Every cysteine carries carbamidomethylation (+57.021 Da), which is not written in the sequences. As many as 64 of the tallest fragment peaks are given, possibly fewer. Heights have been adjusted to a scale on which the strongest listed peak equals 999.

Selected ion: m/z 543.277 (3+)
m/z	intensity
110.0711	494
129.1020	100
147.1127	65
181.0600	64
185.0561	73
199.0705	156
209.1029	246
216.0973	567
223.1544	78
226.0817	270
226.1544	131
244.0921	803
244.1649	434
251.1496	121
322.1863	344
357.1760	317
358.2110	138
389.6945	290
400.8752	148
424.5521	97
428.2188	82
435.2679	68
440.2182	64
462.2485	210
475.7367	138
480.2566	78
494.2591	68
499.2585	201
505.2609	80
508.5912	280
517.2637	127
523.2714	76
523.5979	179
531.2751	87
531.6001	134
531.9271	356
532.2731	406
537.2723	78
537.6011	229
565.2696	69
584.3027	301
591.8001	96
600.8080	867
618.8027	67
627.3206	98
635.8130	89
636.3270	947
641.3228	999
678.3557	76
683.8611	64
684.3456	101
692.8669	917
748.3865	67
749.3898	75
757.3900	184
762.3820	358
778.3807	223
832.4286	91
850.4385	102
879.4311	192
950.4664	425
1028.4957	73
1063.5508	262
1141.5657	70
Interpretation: NELAHLATHGPENPK (99%)
Modified residues: none
Monoisotopic mass: 1626.8114 Da
Measured neutral mass: 1626.809 Da
Peak annotations:
110.0711,immonium H
129.1020,y1-H2O+
147.1127,y1+
209.1029,int(AH)
216.0973,a2+
223.1544,int(HL-CO)
226.0817,b2-H2O+
226.1544,y2-H2O+
244.0921,b2+
244.1649,y2+
251.1496,int(HL)
322.1863,int(LAH)
357.1760,b3+
358.2110,y3+
389.6945,y7++
424.5521,y12+++
435.2679,int(LAHL)
440.2182,y8++
462.2485,y13+++
475.7367,y9++
505.2609,y14+++
523.2714,y10-H2O++
532.2731,y10++
537.2723,parent-H2O+++
537.6011,parent-NH3+++
565.2696,b5+
584.3027,y5+
591.8001,y11-H2O++
600.8080,y11++
627.3206,y12-H2O++
635.8130,b12++
636.3270,y12++
641.3228,y6+
678.3557,b6+
683.8611,y13-H2O++
692.8669,y13++
748.3865,y14-H2O++
749.3898,b7+
757.3900,y14++
778.3807,y7+
832.4286,b8-H2O+
850.4385,b8+
879.4311,y8+
950.4664,y9+
1063.5508,y10+
1141.5657,b11+

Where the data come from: Experimental condition: run type: standard. Fragmentation: HCD. Source: synthetic peptides.